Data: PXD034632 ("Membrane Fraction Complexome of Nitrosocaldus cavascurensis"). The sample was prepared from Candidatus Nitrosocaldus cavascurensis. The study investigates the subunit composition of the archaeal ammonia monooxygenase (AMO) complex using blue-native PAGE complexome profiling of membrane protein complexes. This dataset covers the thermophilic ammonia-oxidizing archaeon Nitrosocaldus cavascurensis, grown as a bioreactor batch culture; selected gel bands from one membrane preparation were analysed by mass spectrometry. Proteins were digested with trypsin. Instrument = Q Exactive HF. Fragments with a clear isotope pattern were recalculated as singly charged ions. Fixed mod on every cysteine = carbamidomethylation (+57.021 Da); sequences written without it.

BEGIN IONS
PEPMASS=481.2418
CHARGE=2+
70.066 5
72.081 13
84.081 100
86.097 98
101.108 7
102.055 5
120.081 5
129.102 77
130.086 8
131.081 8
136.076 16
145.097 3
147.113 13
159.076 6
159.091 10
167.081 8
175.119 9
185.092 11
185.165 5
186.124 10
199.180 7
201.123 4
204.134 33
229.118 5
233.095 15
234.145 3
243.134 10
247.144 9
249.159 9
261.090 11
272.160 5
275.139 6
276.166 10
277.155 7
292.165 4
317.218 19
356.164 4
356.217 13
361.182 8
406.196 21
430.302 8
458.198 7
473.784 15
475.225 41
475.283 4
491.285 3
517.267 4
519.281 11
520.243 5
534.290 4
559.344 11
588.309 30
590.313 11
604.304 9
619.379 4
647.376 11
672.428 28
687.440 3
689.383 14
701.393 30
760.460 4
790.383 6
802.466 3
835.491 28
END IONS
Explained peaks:
mz,ion
175.119,y1 +R
361.182,y3 +GE
475.225,y4 +N
588.309,y5 +I
701.393,y6 +L
261.090,b2 +EM
458.198,y4-NH3
356.164,b3-H2O
102.055,a1
233.095,a2
86.097,L/I immonium
Shortlist:
* EMLINGER: almost certain, 99%
Mods: none
Molecular formula: C39H68N12O14S
Error: -0.9 ppm
Share of listed intensity explained: 28%
Bond coverage: 5 of 7
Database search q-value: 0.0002
Precursor neutral mass: 960.469 Da
Residues the ladder does not order: E1-M2, G6-E7